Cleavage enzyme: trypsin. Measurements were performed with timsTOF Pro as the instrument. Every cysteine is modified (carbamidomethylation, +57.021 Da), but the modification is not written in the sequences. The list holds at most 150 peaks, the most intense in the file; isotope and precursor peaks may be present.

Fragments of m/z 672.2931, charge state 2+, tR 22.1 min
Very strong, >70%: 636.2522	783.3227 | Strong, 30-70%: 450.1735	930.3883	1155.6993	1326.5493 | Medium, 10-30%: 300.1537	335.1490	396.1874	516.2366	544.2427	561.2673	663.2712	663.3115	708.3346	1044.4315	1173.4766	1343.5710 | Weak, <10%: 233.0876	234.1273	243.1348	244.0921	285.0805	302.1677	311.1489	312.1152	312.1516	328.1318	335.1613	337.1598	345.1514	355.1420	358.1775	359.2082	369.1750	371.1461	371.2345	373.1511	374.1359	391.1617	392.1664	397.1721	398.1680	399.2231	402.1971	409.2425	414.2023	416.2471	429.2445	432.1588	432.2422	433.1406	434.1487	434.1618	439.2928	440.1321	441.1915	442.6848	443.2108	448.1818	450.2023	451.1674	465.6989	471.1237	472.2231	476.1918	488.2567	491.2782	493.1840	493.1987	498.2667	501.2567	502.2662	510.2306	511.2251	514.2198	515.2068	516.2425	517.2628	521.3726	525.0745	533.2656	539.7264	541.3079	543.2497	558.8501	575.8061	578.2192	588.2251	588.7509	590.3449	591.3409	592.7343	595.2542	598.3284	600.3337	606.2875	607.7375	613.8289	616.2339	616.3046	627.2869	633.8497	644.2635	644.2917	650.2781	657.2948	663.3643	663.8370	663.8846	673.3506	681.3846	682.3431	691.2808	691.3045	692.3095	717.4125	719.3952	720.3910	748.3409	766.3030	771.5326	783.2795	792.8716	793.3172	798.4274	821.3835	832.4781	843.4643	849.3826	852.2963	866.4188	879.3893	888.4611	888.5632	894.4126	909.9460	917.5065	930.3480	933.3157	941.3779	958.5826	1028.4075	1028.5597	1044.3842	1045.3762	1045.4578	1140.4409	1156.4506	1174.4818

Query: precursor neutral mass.
Result 1342.572 Da; calc: (m/z − 1.00728) × 2.

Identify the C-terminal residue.
Arginine (R)

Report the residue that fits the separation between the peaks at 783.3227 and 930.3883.
The residue matching the gap of 147.0656 is phenylalanine (F), residue mass 147.0684.

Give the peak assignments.
335.1490 -> y2, 450.1735 -> y3, 636.2522 -> y4, 783.3227 -> y5, 930.3883 -> y6, 465.6989 -> y6 2+, 1044.4315 -> y7, 1173.4766 -> y8, 300.1537 -> b3, 414.2023 -> b4, 561.2673 -> b5, 708.3346 -> b6, 894.4126 -> b7, 432.1588 -> y3-H2O, 766.3030 -> y5-NH3, 1156.4506 -> y8-NH3, 396.1874 -> b4-H2O, 397.1721 -> b4-NH3, 543.2497 -> b5-H2O, 544.2427 -> b5-NH3, 691.3045 -> b6-NH3, 866.4188 -> a7, 243.1348 -> internal-LE, 244.0921 -> internal-EN, 373.1511 -> internal-ENF-H2O, 391.1617 -> internal-ENF, 392.1664 -> internal-ENF isotope, 1174.4818 -> y8 isotope

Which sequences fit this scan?
1. GLENFFWDCR | 0.99
Likely interfering peptide: STPLLLEVSGLSK (2+), giving 399.2231 -> b4, 491.2782 -> y5, 719.3952 -> y7, 832.4781 -> y8, 1155.6993 -> y11